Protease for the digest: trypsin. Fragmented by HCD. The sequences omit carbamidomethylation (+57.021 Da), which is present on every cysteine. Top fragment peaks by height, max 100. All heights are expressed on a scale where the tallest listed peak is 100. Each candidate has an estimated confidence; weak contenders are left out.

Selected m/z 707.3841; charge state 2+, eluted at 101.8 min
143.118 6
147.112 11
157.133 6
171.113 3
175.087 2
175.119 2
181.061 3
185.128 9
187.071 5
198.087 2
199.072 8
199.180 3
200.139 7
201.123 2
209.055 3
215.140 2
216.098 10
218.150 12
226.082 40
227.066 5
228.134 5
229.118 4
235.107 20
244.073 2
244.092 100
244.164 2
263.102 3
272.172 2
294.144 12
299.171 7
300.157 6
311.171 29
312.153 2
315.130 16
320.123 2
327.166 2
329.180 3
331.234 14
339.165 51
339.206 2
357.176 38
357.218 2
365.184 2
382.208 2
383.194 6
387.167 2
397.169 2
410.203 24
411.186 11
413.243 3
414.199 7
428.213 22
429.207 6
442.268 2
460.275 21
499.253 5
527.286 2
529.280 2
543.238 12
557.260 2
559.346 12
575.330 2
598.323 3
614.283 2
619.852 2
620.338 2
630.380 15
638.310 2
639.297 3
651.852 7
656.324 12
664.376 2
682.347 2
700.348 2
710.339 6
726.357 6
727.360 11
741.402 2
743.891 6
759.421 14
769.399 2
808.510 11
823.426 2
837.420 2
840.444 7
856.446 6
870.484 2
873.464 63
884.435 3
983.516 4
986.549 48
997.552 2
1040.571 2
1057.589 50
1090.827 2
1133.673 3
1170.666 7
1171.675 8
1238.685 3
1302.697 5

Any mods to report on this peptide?
The answer is no.

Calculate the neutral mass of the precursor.
That works out to 1412.754 Da: (m/z − 1.00728) × 2.

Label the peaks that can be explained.
  147.112 y(1) +K
  218.150 y(2) +A
  331.234 y(3) +I
  460.275 y(4) +E
  559.346 y(5) +V
  630.380 y(6) +A
  759.421 y(7) +E
  873.464 y(8) +N
  986.549 y(9) +I
  1057.589 y(10) +A
  1170.666 y(11) +I
  244.092 b(2) +EN
  357.176 b(3) +I
  428.213 b(4) +A
  200.139 y(2)-H2O
  201.123 y(2)-NH3
  442.268 y(4)-H2O
  856.446 y(8)-NH3
  226.082 b(2)-H2O
  227.066 b(2)-NH3
  339.165 b(3)-H2O
  410.203 b(4)-H2O
  411.186 b(4)-NH3
  638.310 b(6)-NH3
  216.098 a(2)
  329.180 a(3)
  143.118 internal AV-CO
  157.133 internal IA-CO
  171.113 internal AV
  185.128 internal IA
  228.134 internal NI
  229.118 internal VE
  299.171 internal NIA
  300.157 internal EAV
  315.130 internal NEA
  414.199 internal NEAV
  1171.675 y(11)+i

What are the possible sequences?
ENIAINEAVEIAK
Estimated confidence: 0.99
Other possibilities: none

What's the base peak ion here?
The peak at m/z 244.092 is b(2): the first 2 residues (EN), charge 1+.